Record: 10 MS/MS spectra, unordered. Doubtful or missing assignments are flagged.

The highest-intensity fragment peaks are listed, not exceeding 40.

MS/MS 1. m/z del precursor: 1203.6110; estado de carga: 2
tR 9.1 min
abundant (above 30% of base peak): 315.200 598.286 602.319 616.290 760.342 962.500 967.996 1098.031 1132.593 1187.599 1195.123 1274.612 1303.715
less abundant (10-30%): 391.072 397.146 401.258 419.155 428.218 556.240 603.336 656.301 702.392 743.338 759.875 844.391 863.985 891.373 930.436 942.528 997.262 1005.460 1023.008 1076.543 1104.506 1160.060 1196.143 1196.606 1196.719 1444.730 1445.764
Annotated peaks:
* 315.20 = y3 +APK
* 602.32 = y6 +ATD
* 962.50 = y9 +NFV
* 1132.59 = y11 +GI
* 968.00 = y21(2+)
* 616.29 = b7
* 760.34 = b9 +GS
* 1005.46 = b12 +TSG
* 1104.51 = b13 +V
* 1274.61 = b15 +VA
* 1444.73 = b17 +GI
* 598.29 = b7-18
Candidate sequences:
1. VLGSDGSGSTSGVVAGINFVATDAPK (confidence 90%)
Mass error: +0.0 ppm
Explained intensity: 39%
Taxon: Chaetomium globosum

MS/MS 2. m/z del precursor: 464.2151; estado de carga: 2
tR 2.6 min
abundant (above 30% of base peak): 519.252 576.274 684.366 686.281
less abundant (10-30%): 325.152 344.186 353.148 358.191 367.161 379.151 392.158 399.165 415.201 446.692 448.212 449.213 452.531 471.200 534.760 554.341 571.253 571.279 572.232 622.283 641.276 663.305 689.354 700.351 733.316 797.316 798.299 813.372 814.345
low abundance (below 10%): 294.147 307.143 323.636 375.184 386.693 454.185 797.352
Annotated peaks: -
Candidate sequences: unknown

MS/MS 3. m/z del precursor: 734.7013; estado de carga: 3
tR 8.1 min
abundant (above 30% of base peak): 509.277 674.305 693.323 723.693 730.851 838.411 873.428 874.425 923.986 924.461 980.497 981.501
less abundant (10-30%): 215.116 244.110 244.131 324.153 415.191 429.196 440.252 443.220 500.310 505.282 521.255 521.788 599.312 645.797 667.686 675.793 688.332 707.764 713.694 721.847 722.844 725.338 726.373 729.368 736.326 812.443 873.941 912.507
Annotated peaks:
* 521.26 = y5
* 415.19 = y8(2+) +HGN
* 645.80 = y13(2+)
* 674.31 = y14(2+) +G
* 730.85 = y15(2+) +L
* 873.43 = y18(2+) +ATL
* 980.50 = y20(2+) +IT
* 912.51 = b10
* 721.85 = y15-18(2+)
* 215.12 = a3
* 244.13 = internal GSV
Candidate sequences:
1. NGAITATLLGSVSSTHGNSMGAR (confidence 80%)

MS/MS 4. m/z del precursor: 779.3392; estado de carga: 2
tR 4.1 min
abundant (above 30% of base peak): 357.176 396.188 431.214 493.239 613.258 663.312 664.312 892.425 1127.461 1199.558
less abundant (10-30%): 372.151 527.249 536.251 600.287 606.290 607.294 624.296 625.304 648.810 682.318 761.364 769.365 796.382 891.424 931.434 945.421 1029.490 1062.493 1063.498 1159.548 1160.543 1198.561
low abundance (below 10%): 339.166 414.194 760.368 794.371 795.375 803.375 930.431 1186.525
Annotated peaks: -
Candidate sequences: unidentified

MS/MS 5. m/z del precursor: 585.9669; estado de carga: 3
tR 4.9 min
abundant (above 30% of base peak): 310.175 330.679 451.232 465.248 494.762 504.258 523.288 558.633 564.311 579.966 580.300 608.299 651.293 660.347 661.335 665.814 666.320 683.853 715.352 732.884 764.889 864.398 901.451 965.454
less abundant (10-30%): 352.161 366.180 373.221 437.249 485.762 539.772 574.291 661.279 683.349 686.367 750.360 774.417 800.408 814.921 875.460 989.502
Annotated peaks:
* 310.18 = y2 +YK
* 504.26 = y4 +GH
* 651.29 = y5 +M(+15.99)
* 750.36 = y6 +V
* 864.40 = y7 +N
* 965.45 = y8 +T
* 539.77 = y9(2+) +I
* 608.30 = y10(2+) +H
* 665.81 = y11(2+) +D
* 715.35 = y12(2+) +V
* 764.89 = y13(2+) +V
* 686.37 = y6-64
* 800.41 = y7-64
* 901.45 = y8-64
* 683.35 = y12-64(2+)
* 732.88 = y13-64(2+)
* 523.29 = b5-18
* 660.35 = b6-18
* 661.34 = b6-17
* 330.68 = b6-18(2+)
* 774.42 = b7-17
* 875.46 = b8-17
* 989.50 = b9-17
* 494.76 = b9-18(2+)
* 579.97 = p-18(3+)
* 352.16 = internal VDH
* 366.18 = internal DHI
* 451.23 = internal VVDH
* 465.25 = internal VDHI
* 580.30 = p-18(3+) iso1
* 666.32 = y11(2+) iso1
Candidate sequences:
1. QVVVDHITNVM(+15.99)GHYK (confidence 99%)
Mass error: +0.8 ppm
Explained intensity: 85%
Taxon: Chaetomium globosum

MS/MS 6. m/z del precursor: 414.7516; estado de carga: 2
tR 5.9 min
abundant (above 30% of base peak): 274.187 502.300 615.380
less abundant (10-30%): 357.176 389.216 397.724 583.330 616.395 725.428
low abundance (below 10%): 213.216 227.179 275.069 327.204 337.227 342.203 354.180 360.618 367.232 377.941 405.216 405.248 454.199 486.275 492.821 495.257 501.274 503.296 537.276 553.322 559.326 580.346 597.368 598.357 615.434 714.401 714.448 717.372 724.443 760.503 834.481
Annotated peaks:
* 274.19 = y2 +VR
* 389.22 = y3 +D
* 502.30 = y4 +I
* 615.38 = y5 +I
* 714.45 = y6 +V
* 327.20 = b3 +NVI
* 597.37 = y5-18
* 598.36 = y5-17
* 342.20 = internal IID
Candidate sequences:
1. NVIIDVR (confidence 90%)
Mass error: +2.6 ppm
Explained intensity: 57%
Taxon: Chaetomium globosum

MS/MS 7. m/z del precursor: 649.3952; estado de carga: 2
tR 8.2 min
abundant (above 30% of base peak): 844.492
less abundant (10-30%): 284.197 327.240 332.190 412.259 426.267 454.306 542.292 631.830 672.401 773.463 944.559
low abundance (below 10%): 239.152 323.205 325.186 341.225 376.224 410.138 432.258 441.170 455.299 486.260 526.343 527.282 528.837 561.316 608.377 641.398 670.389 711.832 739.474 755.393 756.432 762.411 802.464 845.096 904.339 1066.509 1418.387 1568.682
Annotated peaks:
* 332.19 = y3 +GQK
* 672.40 = y6 +LQV
* 773.46 = y7 +T
* 844.49 = y8 +A
* 454.31 = b5
* 739.47 = b8 +ATL
* 542.29 = y5-17
* 756.43 = y7-17
* 608.38 = b7-18
* 284.20 = internal ALV
Candidate sequences:
1. LGALVATLQVGQK (confidence 90%)
Mass error: -0.5 ppm
Explained intensity: 45%
Taxon: Chaetomium globosum

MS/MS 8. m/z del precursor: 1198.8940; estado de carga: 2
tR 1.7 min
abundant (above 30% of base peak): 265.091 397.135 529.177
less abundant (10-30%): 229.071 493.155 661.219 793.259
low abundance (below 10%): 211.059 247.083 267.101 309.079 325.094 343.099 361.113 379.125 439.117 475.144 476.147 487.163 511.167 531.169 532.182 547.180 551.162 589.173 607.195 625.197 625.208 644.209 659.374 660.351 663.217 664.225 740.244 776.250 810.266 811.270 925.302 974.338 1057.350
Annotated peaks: -
Candidate sequences: no peptide assigned

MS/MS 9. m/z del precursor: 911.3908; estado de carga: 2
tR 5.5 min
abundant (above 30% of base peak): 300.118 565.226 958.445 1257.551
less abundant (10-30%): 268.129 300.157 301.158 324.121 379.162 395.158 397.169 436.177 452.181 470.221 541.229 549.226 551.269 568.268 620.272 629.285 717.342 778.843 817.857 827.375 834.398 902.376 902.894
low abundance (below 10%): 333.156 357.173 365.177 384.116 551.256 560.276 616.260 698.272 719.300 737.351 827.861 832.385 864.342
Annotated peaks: -
Candidate sequences: unidentified

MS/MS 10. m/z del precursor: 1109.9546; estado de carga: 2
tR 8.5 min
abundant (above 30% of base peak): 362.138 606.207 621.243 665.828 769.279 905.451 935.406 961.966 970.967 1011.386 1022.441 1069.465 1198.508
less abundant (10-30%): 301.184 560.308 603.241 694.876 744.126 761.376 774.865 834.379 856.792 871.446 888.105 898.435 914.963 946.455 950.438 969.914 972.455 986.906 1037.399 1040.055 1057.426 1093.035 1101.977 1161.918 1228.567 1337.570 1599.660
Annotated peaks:
* 621.24 = y5
* 935.41 = y8 +TNV
* 1022.44 = y9 +S
* 1337.57 = y11 +EW
* 362.14 = b3 +DVM(+15.99)
* 606.21 = b5 +DE
* 769.28 = b6 +Y
* 1011.39 = b8 +LE
* 603.24 = y5-18
Candidate sequences:
1. DVM(+15.99)DEYLEWSTNVDSEDR (confidence 90%)
Mass error: -2.8 ppm
Explained intensity: 29%
Taxon: Chaetomium globosum

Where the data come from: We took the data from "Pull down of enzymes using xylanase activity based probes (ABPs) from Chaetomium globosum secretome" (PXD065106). The biological material was derived from Chaetomium globosum. Activity-based probe pull-down of xylanases from the secretome of Chaetomium globosum grown on arabinoxylan. Biotinylated probe 3-Bio was compared with a DMSO control to find arabinoxylan-specific xylanases by streptavidin enrichment and LC-MS/MS. Conditions of this sample: material: secretome; medium: Mandels medium with 10 g/L arabinoxylan; extract: streptavidin bead pull-down, tryptic digest. Digestion enzyme: trypsin. Run on timsTOF HT.